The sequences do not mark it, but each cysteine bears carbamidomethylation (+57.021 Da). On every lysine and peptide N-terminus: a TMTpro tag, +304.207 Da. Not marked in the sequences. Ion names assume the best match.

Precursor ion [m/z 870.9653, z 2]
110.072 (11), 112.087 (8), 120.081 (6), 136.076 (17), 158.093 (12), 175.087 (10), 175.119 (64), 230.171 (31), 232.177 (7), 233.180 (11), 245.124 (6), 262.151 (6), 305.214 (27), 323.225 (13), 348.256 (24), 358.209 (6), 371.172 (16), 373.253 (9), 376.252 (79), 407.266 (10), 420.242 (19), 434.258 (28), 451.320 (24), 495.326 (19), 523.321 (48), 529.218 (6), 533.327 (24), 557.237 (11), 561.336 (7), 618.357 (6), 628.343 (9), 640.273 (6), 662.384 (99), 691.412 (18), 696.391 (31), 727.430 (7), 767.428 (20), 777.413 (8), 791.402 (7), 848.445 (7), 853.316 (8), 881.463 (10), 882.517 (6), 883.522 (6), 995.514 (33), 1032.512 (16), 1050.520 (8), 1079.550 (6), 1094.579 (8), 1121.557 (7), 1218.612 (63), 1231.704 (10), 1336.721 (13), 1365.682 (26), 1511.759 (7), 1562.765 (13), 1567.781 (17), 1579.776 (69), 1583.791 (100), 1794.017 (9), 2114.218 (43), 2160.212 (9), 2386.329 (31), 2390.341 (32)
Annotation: 662.384 y6+ | 376.252 b1+ | 175.119 y1+ | 1218.612 y11+ | 523.321 b2+ | 305.214 cleaved tag | 1365.682 y12+ | 348.256 a1+ | 495.326 a2+ | 691.412 b4+ | 371.172 int PAW(ox) | 1032.512 y9-H2O+ | 158.093 y1-NH3+ | 557.237 int PAW(ox)AD | 777.413 y7+ | 1050.520 y9+ | 112.087 immonium R-NH3 | 561.336 y5+ | 848.445 y8+ | 1121.557 y10+ | 262.151 y2+ | 245.124 y2-NH3+ | 1079.550 b7+ | 358.209 y3-NH3+ | 120.081 immonium F
Possible sequences: {"AFPAW(ox)ADTSVLSR": 0.90}
Formula: C73[13C]7H122N18[15N]2O23; Calculated mass: 1739.9167 Da; Precursor error: -0.4 ppm; Matched intensity: 45%; Bonds covered: 10 of 12; Source protein: Methylmalonate-semialdehyde/malonate-semialdehyde dehydrogenase [acylating], mitochondrial (ALDH6A1, Q02252); Position in protein: 89-101; Protein's organism: Homo sapiens; Precursor neutral mass: 1739.916 Da; Residues the ladder does not order: S9-L11

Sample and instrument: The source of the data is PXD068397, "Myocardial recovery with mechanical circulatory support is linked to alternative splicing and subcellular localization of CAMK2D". Sample source (organism): Homo sapiens. Enzyme: trypsin. Data acquired on Q Exactive HF-X. Where isotope peaks gave a fragment's charge, it was converted to its singly charged m/z.